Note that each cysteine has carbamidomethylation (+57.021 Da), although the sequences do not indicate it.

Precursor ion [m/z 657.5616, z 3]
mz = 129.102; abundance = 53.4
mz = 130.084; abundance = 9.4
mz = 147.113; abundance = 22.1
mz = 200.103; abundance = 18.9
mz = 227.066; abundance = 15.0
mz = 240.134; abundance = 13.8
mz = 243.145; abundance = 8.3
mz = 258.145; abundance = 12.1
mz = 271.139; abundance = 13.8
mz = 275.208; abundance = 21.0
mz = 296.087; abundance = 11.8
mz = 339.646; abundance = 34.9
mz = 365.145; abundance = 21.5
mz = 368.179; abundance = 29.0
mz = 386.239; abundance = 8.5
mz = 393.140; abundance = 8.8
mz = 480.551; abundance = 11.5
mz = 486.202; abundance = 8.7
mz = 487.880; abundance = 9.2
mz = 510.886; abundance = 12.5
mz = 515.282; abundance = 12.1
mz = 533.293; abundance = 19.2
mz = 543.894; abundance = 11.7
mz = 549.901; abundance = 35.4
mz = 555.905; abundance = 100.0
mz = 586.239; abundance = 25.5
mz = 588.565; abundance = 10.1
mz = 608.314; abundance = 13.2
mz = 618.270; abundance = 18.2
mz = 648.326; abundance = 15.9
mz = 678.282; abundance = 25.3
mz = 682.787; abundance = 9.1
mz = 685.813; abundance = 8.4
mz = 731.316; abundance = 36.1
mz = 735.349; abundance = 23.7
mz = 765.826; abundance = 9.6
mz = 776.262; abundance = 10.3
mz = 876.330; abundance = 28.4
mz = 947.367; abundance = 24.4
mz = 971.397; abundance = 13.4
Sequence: EDS(ph)PERCS(ph)DSDEEKK [98%]
PTMs: phosphorylation on S3 and phosphorylation on S8
Formula: C69H113N21O40P2S
Calculated monoisotopic mass: 1969.6650 Da
Backbone bonds with an ion: 5 of 14
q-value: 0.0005
Source protein: Clathrin interactor 1 (CLINT1, Q14677)
Residues: 225-239
Taxon: Homo sapiens
Precursor neutral mass: 1969.663 Da
Assigned peaks: 129.102 y1-H2O, 130.084 y1-NH3, 147.113 y1, 227.066 b2-H2O, 258.145 y4-H2O++, 275.208 y2, 368.179 y6++, 386.239 y3-H2O, 515.282 y4-H2O, 533.293 y4, 618.270 y10-H3PO4++, 648.326 y5, 682.787 y11-H3PO4++, 731.316 y12-H3PO4++, 735.349 y6, 776.262 b6-H2O

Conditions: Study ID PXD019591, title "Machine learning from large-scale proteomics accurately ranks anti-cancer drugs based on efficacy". Sample: Homo sapiens. Conditions of this sample: material: cancer cell line. The enzyme used for digestion was trypsin. These spectra were measured on Q Exactive Plus.